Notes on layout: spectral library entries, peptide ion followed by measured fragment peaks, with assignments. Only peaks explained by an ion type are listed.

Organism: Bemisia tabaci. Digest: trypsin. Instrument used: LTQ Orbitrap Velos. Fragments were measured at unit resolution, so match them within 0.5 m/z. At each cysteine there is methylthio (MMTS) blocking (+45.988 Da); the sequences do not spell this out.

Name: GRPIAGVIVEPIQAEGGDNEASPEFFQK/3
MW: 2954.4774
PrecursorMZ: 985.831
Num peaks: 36
569.3 9 y4
651.5 13 b7
764.5 10 b8
766.1 17 b15^2
795.3 100 y6
796.4 33 y6+i
813.5 5 y15^2
863.5 22 b9
864.5 10 b9+i
877.6 8 y16^2
880.6 15 b18^2
882.4 46 y7
883.3 19 y7+i
937.7 10 b19^2
953.4 34 y8
954.5 13 y8+i
967.1 10 y27^3
992.4 21 b10
993.4 12 b10+i
1028.7 12 b21-H2O^2
1037.5 24 b21^2
1047.0 21 y19^2
1072.1 29 b22-H2O^2
1081.1 67 b22^2
1153.0 9 y21^2
1196.4 10 y10
1202.6 11 b12 or y22^2
1267.7 33 b25^2
1311.5 8 y11
1341.2 19 b26^2
1368.4 10 y12
1401.6 6 b14
1405.3 25 b27^2
1425.5 27 y13
1426.4 13 y13+i
1554.5 6 y14
Certainty: high, 99%

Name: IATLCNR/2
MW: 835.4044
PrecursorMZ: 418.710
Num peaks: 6
185.1 4 b2
409.9 100 precursor-H2O^2
438.3 5 y3
551.2 2 y4
652.3 20 y5
723.3 2 y6
Certainty: high, 98%

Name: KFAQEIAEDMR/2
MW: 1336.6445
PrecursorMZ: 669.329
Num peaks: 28
259.3 2 b2-NH3
276.3 10 b2
289.1 3 y2-NH3
306.4 66 y2
550.2 7 y4
587.3 5 b5-NH3
605.6 12 y10^2
621.2 18 y5
622.4 3 y5+i
660.5 49 precursor-H2O^2
700.5 3 b6-NH3
717.4 10 b6
718.4 3 b6+i
734.4 16 y6
735.4 5 y6+i
788.5 4 b7
845.4 3 y7-H2O
863.4 18 y7
864.3 4 y7+i
974.4 3 y8-NH3
991.3 11 y8
992.3 2 y8+i
1032.4 100 b9
1033.4 45 b9+i
1062.4 31 y9
1063.4 16 y9+i
1209.4 28 y10
1210.4 12 y10+i
Certainty: high, 99%

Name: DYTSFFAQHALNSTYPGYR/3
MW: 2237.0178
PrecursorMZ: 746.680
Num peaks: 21
492.3 100 y4
493.3 20 y4+i
549.4 23 b9^2
639.9 17 y11^2
641.3 18 b11^2
655.3 76 y5
656.5 20 y5+i
756.4 28 y6
757.5 9 y6+i
783.5 59 b14-H2O^2
792.6 65 b14^2
813.1 50 y14^2
843.4 38 y7
844.4 12 y7+i
865.1 87 b15-H2O^2
874.0 47 b15^2
957.4 60 y8
958.3 18 y8+i
971.5 26 y17-H2O^2
980.7 52 y17^2
1168.5 12 b10
Certainty: high, 99%